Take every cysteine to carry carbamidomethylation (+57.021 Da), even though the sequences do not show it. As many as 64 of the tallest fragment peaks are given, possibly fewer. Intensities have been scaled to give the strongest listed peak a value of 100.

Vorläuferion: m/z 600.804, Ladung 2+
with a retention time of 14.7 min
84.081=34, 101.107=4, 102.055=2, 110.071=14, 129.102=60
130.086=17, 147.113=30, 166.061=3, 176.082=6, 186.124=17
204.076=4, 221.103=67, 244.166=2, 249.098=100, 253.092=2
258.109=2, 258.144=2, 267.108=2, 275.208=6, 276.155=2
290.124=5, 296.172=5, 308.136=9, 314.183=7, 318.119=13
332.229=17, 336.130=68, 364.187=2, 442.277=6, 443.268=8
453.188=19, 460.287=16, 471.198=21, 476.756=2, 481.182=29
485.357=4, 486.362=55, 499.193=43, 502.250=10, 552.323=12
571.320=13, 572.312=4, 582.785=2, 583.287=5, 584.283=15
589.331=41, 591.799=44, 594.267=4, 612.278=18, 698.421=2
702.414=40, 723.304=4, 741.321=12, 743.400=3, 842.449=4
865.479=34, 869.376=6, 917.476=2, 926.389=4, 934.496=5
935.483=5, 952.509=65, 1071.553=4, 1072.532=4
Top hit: (pyro)-QHSYIEQGKK
Estimated confidence: 99%
Next best: none in contention
PTMs: cyclisation to pyroglutamate on the N-terminus
Formula: C53H81N15O17
Intensity explained: 84%
Cleavages seen: 8 of 9
Species: Homo sapiens
Stretches of unproven order: Q1-H2
Peak identities: 84.081 immonium K-NH3; 101.107 immonium K; 102.055 immonium E; 110.071 immonium H; 129.102 y1-H2O; 130.086 y1-NH3; 147.113 y1; 186.124 int. GK; 221.103 a2; 249.098 b2; 258.109 int. EQ; 275.208 y2; 308.136 a3; 314.183 int. QGK; 318.119 b3-H2O; 332.229 y3; 336.130 b3; 364.187 int. SYI; 442.277 y4-H2O; 460.287 y4; 471.198 a4; 476.756 y8++; 481.182 b4-H2O; 499.193 b4; 571.320 y5-H2O; 584.283 a5; 589.331 y5; 591.799 prec-H2O++; 594.267 b5-H2O; 612.278 b5; 702.414 y6; 723.304 b6-H2O; 741.321 b6; 865.479 y7; 869.376 b7; 934.496 y8-H2O; 935.483 y8-NH3; 952.509 y8; 1071.553 y9-H2O; 1072.532 y9-NH3

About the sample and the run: Species of origin: Homo sapiens. The sample was digested using trypsin. The peptide ions were fragmented by HCD.